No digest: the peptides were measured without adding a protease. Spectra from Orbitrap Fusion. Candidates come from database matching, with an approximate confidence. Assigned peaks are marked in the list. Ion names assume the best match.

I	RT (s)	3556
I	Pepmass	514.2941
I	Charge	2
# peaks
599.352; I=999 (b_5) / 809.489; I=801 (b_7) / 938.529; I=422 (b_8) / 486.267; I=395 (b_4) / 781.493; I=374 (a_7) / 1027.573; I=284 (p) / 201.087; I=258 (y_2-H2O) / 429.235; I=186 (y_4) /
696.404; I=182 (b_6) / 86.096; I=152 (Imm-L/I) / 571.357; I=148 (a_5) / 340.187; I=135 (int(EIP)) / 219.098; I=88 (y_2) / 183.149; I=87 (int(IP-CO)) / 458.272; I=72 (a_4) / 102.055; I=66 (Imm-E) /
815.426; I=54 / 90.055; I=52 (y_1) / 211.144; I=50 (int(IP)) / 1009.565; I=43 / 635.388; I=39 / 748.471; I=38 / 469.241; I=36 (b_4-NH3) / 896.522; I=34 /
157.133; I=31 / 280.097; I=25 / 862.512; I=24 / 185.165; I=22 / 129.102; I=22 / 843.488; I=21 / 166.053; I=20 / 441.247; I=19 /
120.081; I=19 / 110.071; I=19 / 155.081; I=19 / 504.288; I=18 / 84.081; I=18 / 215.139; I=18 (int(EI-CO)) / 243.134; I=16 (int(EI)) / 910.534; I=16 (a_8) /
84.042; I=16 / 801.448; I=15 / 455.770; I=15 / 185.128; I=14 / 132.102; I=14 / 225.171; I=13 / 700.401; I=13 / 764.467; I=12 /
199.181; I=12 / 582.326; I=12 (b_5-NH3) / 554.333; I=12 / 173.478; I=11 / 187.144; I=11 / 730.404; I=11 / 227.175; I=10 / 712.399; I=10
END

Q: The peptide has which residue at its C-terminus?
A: Alanine, A.

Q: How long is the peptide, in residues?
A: 9 residues.

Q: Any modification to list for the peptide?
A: Modifications to report: none.

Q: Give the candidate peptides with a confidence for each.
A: RLSEIPIEA, 99%

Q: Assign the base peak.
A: For m/z 599.352, the assignment is b_5: the first 5 residues (RLSEI), charge 1+.

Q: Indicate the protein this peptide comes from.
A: DISP complex protein LRCH3 (LRCH3, Q96II8), residues 93 to 101.